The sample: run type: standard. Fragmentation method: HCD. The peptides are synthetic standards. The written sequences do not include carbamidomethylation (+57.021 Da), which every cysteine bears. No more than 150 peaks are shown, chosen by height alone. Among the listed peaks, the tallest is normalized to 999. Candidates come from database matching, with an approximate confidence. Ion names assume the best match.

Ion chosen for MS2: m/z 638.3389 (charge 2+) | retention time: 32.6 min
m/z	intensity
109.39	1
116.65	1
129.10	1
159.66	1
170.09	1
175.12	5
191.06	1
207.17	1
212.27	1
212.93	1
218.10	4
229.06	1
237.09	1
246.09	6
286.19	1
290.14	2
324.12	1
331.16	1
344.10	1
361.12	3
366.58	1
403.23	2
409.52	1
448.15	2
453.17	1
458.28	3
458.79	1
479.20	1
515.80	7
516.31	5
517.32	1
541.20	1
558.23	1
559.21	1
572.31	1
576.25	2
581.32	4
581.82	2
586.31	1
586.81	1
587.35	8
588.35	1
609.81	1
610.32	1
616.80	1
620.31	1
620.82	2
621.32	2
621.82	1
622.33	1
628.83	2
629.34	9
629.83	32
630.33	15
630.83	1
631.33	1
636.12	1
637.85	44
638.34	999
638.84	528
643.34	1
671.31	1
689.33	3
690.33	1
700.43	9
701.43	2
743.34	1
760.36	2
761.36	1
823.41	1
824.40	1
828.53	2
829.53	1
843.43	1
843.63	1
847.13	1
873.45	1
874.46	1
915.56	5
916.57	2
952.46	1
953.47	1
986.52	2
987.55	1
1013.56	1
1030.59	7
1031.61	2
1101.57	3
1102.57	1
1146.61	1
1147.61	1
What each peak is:
- 175.12: y1
- 290.14: y2
- 403.23: y3
- 516.31: y4
- 587.35: y5
- 700.43: y6
- 828.53: y7
- 915.56: y8
- 458.28: y8 2+
- 1030.59: y9
- 515.80: y9 2+
- 581.32: y10 2+
- 246.09: b2
- 361.12: b3
- 448.15: b4
- 576.25: b5
- 689.33: b6
- 760.36: b7
- 873.45: b8
- 986.52: b9
- 1101.57: b10
- 1013.56: y9-NH3
- 572.31: y10-H2O 2+
- 229.06: b2-NH3
- 344.10: b3-NH3
- 558.23: b5-H2O
- 559.21: b5-NH3
- 671.31: b6-H2O
- 743.34: b7-NH3
- 218.10: a2
- 629.34: parent-H2O 2+
- 629.83: parent-NH3 2+
- 638.34: parent 2+
- 331.16: internal DSK
- 458.79: y8 2+ M+1
- 581.82: y10 2+ M+1
- 588.35: y5 M+1
- 630.33: parent-NH3 2+ M+1
- 630.83: parent-NH3 2+ M+2
- 631.33: parent-NH3 2+ M+3
- 638.84: parent 2+ M+1
- 690.33: b6 M+1
- 701.43: y6 M+1
- 761.36: b7 M+1
- 829.53: y7 M+1
- 874.46: b8 M+1
- 916.57: y8 M+1
- 1102.57: b10 M+1
Candidate peptides:
1) NMDSKLALIDR 99%
Modifications: none; Formula: C53H94N16O18S; Theoretical neutral mass: 1274.6653 Da; Backbone bonds with an ion: 10 of 10